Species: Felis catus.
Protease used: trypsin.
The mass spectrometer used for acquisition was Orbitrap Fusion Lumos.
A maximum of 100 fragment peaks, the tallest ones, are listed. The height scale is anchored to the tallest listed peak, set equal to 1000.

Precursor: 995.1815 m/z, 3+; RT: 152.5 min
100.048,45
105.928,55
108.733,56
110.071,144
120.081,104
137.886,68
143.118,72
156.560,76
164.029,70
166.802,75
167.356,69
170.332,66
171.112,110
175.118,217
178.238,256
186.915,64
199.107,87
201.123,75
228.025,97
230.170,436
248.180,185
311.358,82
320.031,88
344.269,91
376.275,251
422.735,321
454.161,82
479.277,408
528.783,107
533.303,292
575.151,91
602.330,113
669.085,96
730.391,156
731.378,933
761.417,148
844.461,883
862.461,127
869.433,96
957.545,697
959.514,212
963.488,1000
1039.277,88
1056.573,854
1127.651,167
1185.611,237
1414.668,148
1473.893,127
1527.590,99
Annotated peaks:
175.12,y1
533.30,y5
761.42,y7
862.46,y8
959.51,y9
1056.57,y10
528.78,y10^2+
1185.61,y11
1414.67,y13
602.33,b4
731.38,b5
844.46,b6
957.55,b7
1127.65,b9
422.74,y8-18^2+
143.12,int(VA-28)
171.11,int(VA)
199.11,int(PT)
201.12,int(SL)
230.17,cleaved tag
Proposed sequence: (tmt)-EATAEILVAVEDVNDEPPTLDSASLR (confidence 99%)
Modifications: a TMT 6/10/11-plex tag on the N-terminus
Elemental formula: C125[13C]4H212N31[15N]O48
Matched intensity: 60%
From protein: Cadherin domain-containing protein (CDHR2, A0ABI7ZII5)
Residues: 818-843
Organism: Felis catus
Observed mass: 2982.523 Da
Residues whose order the peaks leave open: E1-A4, V8-A9, V10-V13, N14-D15, L20-D21, S22-L25